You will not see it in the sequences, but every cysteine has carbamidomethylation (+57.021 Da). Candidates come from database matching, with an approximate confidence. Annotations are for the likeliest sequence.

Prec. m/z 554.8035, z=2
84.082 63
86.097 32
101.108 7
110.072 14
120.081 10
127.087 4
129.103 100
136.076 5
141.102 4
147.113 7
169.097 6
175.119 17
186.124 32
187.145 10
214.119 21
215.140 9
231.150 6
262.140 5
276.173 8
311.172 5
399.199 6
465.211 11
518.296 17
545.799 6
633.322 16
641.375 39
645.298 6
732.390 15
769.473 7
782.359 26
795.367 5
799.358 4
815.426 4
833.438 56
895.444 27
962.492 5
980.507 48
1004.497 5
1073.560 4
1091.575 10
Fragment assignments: 175.12 [y1 +R]; 518.30 [y4 +LTE]; 633.32 [y5 +D]; 732.39 [y6 +V]; 833.44 [y7 +T]; 980.51 [y8 +F]; 276.17 [b2 +KF]; 815.43 [y7-H2O]; 962.49 [y8-H2O]; 101.11 [a1]; 545.80 [precursor-H2O 2+]; 84.08 [immonium K-NH3]; 86.10 [immonium L/I]; 120.08 [immonium F]
First choice: KFTVDLTER (confidence 0.99)
Elemental formula: C49H81N13O16 | Matched intensity: 45% | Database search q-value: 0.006 | Order taken from the database: L6-E8

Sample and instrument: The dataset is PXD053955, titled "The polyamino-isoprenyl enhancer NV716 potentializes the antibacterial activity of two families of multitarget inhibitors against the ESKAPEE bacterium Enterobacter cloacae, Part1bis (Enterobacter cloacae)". The specimen is from Enterobacter cloacae. Experimental condition: strain: ATCC 23355; material: cell lysate; extract: streptavidin enrichment of click-labelled proteins. Proteolysis was carried out with trypsin. Instrument = Q Exactive Plus. Fragment peaks have been charge-reduced to 1+ wherever their charge could be determined.